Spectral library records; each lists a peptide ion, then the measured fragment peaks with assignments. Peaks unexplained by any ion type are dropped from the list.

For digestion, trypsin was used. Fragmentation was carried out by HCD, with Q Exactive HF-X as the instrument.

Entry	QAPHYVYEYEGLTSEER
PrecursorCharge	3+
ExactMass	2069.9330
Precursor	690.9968
idx,m/z,Int.,Annotation
1,102.057,20,imm(E)
2,136.078,100,imm(Y)
3,172.110,7,a2
4,175.122,19,y1
5,265.122,11,int(YE-CO)
6,293.117,22,int(YE)
7,304.165,14,y2
8,350.140,8,int(YEG)
9,433.210,8,y3
10,485.731,9,b8-H2O++
11,494.736,10,b8++
12,520.243,30,y4
13,580.259,7,b5-NH3
14,621.292,64,y5
15,679.329,19,b6-NH3
16,696.358,10,b6
17,734.377,14,y6
18,789.369,6,int(PHYVYE)
19,791.400,76,y7
20,842.397,7,b7-NH3
21,859.422,6,b7
22,902.430,10,y8-H2O
23,920.443,23,y8
24,970.454,6,b8-H2O
25,971.445,15,b8-NH3
26,988.465,23,b8
27,1083.509,12,y9
28,1151.541,8,b9
Confidence: 0.99

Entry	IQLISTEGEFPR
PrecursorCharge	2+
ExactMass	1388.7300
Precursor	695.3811
idx,m/z,Int.,Annotation
1,173.131,14,int(IS-CO)
2,201.126,13,int(IS)
3,214.158,7,a2
4,225.126,15,b2-NH3
5,242.153,100,b2
6,272.174,6,y2
7,355.238,51,b3
8,419.245,7,y3
9,605.308,14,y5
10,629.827,6,y11-H2O++
11,734.354,10,y6
12,835.404,15,y7
13,922.438,66,y8
14,1035.523,42,y9
15,1148.608,63,y10
Confidence: 0.99

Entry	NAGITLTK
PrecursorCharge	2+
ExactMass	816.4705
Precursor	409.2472
idx,m/z,Int.,Annotation
1,129.104,100,y1-H2O
2,130.088,32,y1-NH3
3,147.115,51,y1
4,158.095,80,a2
5,186.090,27,b2
6,248.164,25,y2
7,361.248,14,y3
8,462.298,32,y4
9,632.406,56,y6
10,703.447,14,y7
Confidence: 0.99

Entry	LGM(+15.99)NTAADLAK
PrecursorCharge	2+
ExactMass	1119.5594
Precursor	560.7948
idx,m/z,Int.,Annotation
1,129.104,78,y1-H2O
2,130.088,56,y1-NH3
3,147.115,100,y1
4,171.115,28,b2
5,218.152,36,y2
6,318.153,31,b3
7,331.238,35,y3
8,588.342,64,y6
9,689.392,45,y7
10,803.435,81,y8
11,943.501,26,y10-CH4SO
12,1007.498,37,y10
Confidence: 0.99

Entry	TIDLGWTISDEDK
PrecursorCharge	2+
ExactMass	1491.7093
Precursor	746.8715
idx,m/z,Int.,Annotation
1,129.104,5,y1-H2O
2,130.088,3,y1-NH3
3,147.115,6,y1
4,159.093,6,imm(W)
5,187.146,100,a2
6,201.126,10,int(IS)
7,215.142,29,b2
8,229.121,7,int(ID)
9,244.112,3,int(GW)
10,262.143,5,y2
11,286.142,3,int(DLG)
12,312.159,3,b3-H2O
13,330.170,47,b3
14,391.189,4,y3
15,482.268,4,b5-H2O
16,506.214,5,y4
17,593.249,20,y5
18,706.335,11,y6
19,737.866,9,precursor-H2O++
20,807.382,25,y7
21,993.465,15,y8
22,1050.486,37,y9
23,1163.573,11,y10
24,1278.601,33,y11
Confidence: 0.99